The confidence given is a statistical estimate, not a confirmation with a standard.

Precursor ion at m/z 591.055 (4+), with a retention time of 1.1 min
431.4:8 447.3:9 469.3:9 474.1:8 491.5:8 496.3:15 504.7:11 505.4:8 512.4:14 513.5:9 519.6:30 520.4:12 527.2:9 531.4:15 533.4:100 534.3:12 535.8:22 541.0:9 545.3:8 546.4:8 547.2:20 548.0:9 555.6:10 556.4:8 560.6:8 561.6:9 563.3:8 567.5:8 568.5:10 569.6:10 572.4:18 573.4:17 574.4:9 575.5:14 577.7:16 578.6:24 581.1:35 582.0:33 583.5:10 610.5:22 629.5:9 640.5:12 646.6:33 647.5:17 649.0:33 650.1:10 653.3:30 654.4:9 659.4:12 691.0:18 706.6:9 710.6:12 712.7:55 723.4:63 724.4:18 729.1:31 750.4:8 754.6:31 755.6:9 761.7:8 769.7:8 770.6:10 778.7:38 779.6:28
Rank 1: ILNKPMNMQLLGDAVPHAGGER
Probability: 0.99
Molecular formula: C101H169N31O30S2
Backbone bonds with an ion: 7 of 21
Stretches of unproven order: N3-K4, P5-M8, G12-A14, P16-R22
Labelled peaks: y_7 723.4, y_11++ 533.4, y_13++ 646.6, y_13+++ 431.4, y_14++ 710.6, y_14+++ 474.1, y_20+++ 712.7, b_4 469.3, b_14++ 770.6, b_14-H2O++ 761.7, b_11++ or b_18+++ 649.0, y_7 isotope 724.4

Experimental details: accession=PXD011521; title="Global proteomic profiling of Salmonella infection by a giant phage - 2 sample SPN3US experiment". Protease for the digest: trypsin. Note that the instrument was LTQ Orbitrap Velos. MS2 resolution: low (0.5 m/z tolerance).